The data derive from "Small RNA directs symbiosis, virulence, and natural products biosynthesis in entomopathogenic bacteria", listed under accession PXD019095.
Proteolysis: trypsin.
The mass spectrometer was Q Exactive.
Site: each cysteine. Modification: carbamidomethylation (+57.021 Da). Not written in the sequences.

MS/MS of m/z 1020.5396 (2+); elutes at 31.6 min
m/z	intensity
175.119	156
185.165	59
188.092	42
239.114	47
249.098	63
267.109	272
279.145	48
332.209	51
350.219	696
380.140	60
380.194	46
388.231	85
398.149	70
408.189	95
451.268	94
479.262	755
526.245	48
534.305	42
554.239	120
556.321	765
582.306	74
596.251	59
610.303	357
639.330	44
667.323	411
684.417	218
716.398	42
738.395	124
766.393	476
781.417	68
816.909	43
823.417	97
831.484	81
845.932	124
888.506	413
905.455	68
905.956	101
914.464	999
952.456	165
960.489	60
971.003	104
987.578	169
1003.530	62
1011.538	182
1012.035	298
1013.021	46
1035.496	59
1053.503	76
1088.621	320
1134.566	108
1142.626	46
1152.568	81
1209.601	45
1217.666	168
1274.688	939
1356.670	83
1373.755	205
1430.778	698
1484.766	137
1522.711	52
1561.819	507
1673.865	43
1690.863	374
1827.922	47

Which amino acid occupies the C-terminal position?
R, that is, arginine.

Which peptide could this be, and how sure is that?
VIHEMGVGETVGFKPAGGVR (99%)

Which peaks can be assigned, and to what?
* 914.464 = y18++
* 1274.688 = y13
* 556.321 = y6
* 479.262 = b4
* 1430.778 = y15
* 350.219 = b3
* 1561.819 = y16
* 766.393 = b7
* 888.506 = y9
* 667.323 = b6
* 1690.863 = y17
* 610.303 = b5
* 1088.621 = y11
* 1012.035 = p-NH3++
* 267.109 = internal HE
* 684.417 = y7
* 1373.755 = y14
* 1011.538 = p-H2O++
* 987.578 = y10
* 1217.666 = y12
* 952.456 = b9
* 175.119 = y1
* 1484.766 = b14
* 845.932 = y17++
* 738.395 = a7
* 1134.566 = b11-H2O
* 971.003 = y19++
* 905.956 = y18-NH3++
* 823.417 = b8
* 451.268 = a4
* 388.231 = y4
* 1356.670 = b13
* 831.484 = y8
* 1152.568 = b11
* 1053.503 = b10
* 582.306 = a5
* 398.149 = internal HEM
* 781.417 = y16++
* 905.455 = y18-H2O++
* 249.098 = internal HE-H2O
* 380.140 = internal HEM-H2O
* 185.165 = a2
* 1035.496 = b10-H2O
* 332.209 = b3-H2O
* 1827.922 = y18
* 239.114 = internal HE-CO
* 380.194 = internal IHE
* 1209.601 = b12
* 639.330 = a6

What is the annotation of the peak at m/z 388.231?
What appears at m/z 388.231 is y4, namely the last 4 residues (GGVR), charge 1+.